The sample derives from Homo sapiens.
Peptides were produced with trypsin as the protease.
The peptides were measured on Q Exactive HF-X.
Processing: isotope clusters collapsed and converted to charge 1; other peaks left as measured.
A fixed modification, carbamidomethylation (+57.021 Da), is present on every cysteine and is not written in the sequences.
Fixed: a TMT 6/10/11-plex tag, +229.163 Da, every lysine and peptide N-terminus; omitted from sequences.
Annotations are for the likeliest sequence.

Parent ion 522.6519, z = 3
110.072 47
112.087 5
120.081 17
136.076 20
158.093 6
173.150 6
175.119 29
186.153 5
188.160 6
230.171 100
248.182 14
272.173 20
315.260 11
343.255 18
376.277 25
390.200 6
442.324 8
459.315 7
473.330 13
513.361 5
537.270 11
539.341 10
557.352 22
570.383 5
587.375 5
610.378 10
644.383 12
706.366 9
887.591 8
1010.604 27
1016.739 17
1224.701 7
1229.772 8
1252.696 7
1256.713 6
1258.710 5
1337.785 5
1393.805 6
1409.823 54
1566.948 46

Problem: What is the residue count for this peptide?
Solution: The peptide has 9 residues.

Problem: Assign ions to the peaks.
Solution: y1 = 175.119 | b1 = 343.255 | b2 = 442.324 | b3 = 557.352 | b4 = 644.383 | y1-NH3 = 158.093 | b3-H2O = 539.341 | a1 = 315.260 | Imm-R-NH3 = 112.087 | Imm-Y = 136.076 | tag ion = 230.171

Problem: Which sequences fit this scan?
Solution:
- LVDSIKNYR | secure

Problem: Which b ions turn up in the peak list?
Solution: b1, b2, b3 and b4.

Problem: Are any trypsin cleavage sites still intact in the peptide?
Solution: 1 found, after K6.

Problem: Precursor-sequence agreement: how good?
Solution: Calc. m/z 522.6520, error -0.3 ppm.

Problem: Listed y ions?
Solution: y1.